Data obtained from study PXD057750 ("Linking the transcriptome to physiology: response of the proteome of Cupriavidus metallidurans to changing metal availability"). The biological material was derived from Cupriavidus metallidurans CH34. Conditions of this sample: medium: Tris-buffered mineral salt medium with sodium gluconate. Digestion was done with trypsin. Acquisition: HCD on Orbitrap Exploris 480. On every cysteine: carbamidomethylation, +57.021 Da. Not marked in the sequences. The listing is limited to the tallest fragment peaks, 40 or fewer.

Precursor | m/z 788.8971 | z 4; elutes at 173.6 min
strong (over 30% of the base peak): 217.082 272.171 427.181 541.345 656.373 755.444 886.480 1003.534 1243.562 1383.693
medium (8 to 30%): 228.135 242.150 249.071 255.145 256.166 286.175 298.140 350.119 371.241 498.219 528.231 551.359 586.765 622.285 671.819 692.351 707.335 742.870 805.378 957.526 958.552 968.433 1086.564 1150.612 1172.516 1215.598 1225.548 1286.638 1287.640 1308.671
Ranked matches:
* TLAQFEDYFGAVAAAITPAEEAMVDGLVPR | secure, 99%
Chemical formula: C142H218N34O45S
Calculated mass: 3151.5536 Da
Share of listed intensity explained: 75%
Bond coverage: 17 of 29
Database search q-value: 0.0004
Protein match: Aldo/keto oxidoreductase, NADP-binding (mocA, Q1LAP0)
Location: 289-318
Species: Cupriavidus metallidurans
Precursor neutral mass: 3151.559 Da
Ions assigned:
272.171,y_2
371.241,y_3
541.345,y_5
656.373,y_6
755.444,y_7
886.480,y_8
957.526,y_9
1086.564,y_10
1215.598,y_11
1286.638,y_12
1383.693,y_13
692.351,y_13^2
742.870,y_14^2
286.175,b_3
805.378,b_7
968.433,b_8
1172.516,b_10
1243.562,b_11
255.145,y_2-17
1287.640,y_25-18^2
1225.548,b_11-18
228.135,int. GAV
242.150,int. AVA
256.166,int. AAI
298.140,int. PAE
427.181,int. PAEE
498.219,int. PAEEA